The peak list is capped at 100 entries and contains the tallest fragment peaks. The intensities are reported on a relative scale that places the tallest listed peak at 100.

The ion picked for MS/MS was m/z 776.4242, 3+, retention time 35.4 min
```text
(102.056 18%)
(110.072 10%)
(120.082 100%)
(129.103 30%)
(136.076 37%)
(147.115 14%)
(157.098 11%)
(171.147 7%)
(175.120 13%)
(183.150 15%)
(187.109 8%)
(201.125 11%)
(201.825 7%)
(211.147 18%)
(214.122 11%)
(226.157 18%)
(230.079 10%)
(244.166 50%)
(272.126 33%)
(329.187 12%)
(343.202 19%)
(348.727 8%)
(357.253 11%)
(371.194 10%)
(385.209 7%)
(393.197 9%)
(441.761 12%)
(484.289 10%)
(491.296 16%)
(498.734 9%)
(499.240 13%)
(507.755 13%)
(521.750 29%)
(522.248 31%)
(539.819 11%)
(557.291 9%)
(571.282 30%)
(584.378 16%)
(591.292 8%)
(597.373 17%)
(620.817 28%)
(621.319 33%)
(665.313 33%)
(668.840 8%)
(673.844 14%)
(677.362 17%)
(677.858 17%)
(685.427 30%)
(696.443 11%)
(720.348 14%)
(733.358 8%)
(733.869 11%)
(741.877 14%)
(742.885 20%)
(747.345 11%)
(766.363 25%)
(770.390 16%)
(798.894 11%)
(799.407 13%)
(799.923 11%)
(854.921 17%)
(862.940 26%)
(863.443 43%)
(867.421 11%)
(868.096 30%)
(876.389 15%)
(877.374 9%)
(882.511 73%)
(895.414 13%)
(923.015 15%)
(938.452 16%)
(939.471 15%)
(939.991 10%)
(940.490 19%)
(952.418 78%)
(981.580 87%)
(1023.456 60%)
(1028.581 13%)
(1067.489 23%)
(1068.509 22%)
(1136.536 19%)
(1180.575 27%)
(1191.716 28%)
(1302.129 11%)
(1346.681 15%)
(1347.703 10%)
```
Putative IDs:
  RVDIIVADVPLLAGETGSQSMR 99%
Elemental formula: C99H171N29O33S
Monoisotopic mass: 2326.2315 Da
Mass error: +8.3 ppm
Share of listed intensity explained: 39%
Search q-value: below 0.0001
Protein: Flagellar motor protein MotB (C3Y92_18485, A0A4P6HPA4)
Assigned peaks: immonium E 102.06 | b2-NH3 2+ 120.08 | y1 175.12 | b6 2+ 348.73 | int(LAGE) 371.19 | int(VADV) 385.21 | y3 393.20 | b8 2+ 441.76 | b4 484.29 | b9 2+ 491.30 | b10 2+ 539.82 | b5 597.37 | y6 665.31 | y13 2+ 673.84 | b6 696.44 | y7 766.36 | y8-H2O 877.37 | b8 882.51 | y8 895.41 | y9 952.42 | b9 981.58 | y10 1023.46 | y11 1136.54 | b11 1191.72 | y13 1346.68

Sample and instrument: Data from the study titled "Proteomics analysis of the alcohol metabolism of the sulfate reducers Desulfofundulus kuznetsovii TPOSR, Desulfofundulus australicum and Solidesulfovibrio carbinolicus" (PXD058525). Experimental condition: material: cells; genotype: wild type; treatment: electron donor: ethanol; dose: 20 mM; medium: sulfate basal medium with cobalt and vitamin B12; time: mid-exponential phase. Digestion: trypsin. Spectra were acquired by HCD fragmentation; the instrument was Orbitrap Exploris 480.